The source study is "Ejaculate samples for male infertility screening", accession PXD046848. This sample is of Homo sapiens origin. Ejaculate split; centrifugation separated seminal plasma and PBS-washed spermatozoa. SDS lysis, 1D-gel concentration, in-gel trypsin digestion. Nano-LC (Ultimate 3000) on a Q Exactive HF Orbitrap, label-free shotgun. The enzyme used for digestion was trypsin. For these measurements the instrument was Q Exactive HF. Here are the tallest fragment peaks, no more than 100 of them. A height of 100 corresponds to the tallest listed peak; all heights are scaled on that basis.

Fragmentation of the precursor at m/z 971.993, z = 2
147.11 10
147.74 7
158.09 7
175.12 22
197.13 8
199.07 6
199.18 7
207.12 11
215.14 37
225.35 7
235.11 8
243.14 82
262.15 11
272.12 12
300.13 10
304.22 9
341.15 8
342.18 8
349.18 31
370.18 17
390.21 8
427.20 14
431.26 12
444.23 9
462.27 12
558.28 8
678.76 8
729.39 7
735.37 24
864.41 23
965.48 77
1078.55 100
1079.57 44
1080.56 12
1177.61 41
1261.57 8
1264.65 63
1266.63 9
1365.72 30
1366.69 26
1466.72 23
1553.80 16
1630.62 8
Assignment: LEFSTTSVITEC[Carbamidomethyl]LISSR 99%
Monoisotopic mass: 1941.9717 Da; Bond coverage: 13 of 16; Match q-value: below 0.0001; Residues whose order the peaks leave open: L1-E2, S4-T5, C12-L13
Fragment assignments: 1078.55 = y9, 243.14 = b2, 965.48 = y8, 1264.65 = y11, 1079.57 = b10, 1177.61 = y10, 215.14 = a2, 349.18 = y3, 1365.72 = y12, 735.37 = y6, 864.41 = y7, 175.12 = y1, 1553.80 = y14, 462.27 = y4, 262.15 = y2, 207.12 = int(FS-CO), 390.21 = b3, 235.11 = int(FS), 158.09 = y1-NH3